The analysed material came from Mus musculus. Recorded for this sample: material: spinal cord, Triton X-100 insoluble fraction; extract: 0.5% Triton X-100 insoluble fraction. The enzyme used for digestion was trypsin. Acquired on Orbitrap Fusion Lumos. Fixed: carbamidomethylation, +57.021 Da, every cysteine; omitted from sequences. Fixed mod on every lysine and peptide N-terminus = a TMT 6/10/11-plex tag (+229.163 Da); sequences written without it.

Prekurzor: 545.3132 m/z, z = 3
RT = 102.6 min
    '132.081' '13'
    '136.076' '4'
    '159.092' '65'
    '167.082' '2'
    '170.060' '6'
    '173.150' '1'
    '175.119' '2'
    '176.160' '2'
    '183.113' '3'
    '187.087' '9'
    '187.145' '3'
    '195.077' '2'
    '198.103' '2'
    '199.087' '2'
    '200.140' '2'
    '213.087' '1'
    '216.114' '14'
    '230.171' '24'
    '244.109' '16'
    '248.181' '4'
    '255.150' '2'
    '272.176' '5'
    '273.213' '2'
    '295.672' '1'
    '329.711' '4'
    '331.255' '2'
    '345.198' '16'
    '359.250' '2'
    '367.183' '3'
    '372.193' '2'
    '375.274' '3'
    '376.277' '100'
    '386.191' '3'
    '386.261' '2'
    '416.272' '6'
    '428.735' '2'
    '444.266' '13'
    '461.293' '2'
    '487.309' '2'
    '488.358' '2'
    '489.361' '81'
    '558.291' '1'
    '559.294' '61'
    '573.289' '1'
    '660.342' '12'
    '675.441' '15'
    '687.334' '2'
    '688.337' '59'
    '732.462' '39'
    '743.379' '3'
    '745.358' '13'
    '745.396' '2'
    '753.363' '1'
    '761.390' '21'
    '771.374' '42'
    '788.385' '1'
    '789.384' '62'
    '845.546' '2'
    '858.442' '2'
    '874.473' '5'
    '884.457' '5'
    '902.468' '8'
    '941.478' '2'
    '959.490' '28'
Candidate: DVDETIGWIK, 99%
Modifications: only the fixed ones
Precursor mass error: +3.0 ppm
Explained intensity: 86%
Backbone bonds with an ion: 9 of 9
Source protein: Spectrin alpha chain, non-erythrocytic 1 (Sptan1, P16546)
Position in protein: 263-272
Species: Mus musculus
Stretches of unproven order: none
Matched peaks: y1 = 376.277, y2 = 489.361, y3 = 675.441, y4 = 732.462, y5 = 845.546, b1 = 345.198, b2 = 444.266, b3 = 559.294, b4 = 688.337, b5 = 789.384, b6 = 902.468, b7 = 959.490, y1-NH3 = 359.250, y3-NH3^2+ = 329.711, b5-H2O = 771.374, b6-H2O = 884.457, b7-H2O = 941.478, a2 = 416.272, a4 = 660.342, a5 = 761.390, a6 = 874.473, int(GW-CO) = 216.114, int(GW) = 244.109, immonium W = 159.092, cleaved tag = 230.171